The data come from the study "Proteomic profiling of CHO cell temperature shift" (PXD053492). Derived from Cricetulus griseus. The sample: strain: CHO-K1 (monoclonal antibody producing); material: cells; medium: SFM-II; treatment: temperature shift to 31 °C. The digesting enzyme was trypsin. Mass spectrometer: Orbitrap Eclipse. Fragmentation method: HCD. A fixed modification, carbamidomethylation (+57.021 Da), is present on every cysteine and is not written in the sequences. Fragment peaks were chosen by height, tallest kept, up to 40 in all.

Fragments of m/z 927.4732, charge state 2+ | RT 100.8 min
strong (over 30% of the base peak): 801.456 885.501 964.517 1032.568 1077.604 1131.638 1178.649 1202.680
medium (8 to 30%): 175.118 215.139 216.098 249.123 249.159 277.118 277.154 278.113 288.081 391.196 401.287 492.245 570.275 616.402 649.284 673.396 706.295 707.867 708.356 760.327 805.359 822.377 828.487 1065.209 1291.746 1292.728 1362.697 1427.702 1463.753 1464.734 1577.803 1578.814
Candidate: LYNTCAVFGPDGSLLVK
Confidence in the match: 99%
Modifications: only the fixed ones | Elemental formula: C84H132N20O25S | From protein: Omega-amidase NIT2 (Nit2, A0A9J7GYQ6) | Protein positions: 113-129 | Taxon: Cricetulus griseus | Observed mass: 1852.932 Da
Peaks accounted for: 216.098 int. NT, 249.159 a2, 277.154 b2, 278.113 int. YN, 391.196 b3, 492.245 b4, 616.402 y6, 805.359 b7-NH3, 822.377 b7, 828.487 y8, 885.501 y9, 1032.568 y10, 1131.638 y11, 1202.680 y12, 1362.697 y13, 1463.753 y14, 1577.803 y15
Likely co-fragmented peptide: FEDGDLTLYQSNAILR, 2+, precursor 927.96. Ions: 175.118 y1, 277.118 b2, 401.287 y3, 673.396 y6, 801.456 y7, 964.517 y8, 1077.604 y9, 1178.649 y10, 1578.814 y14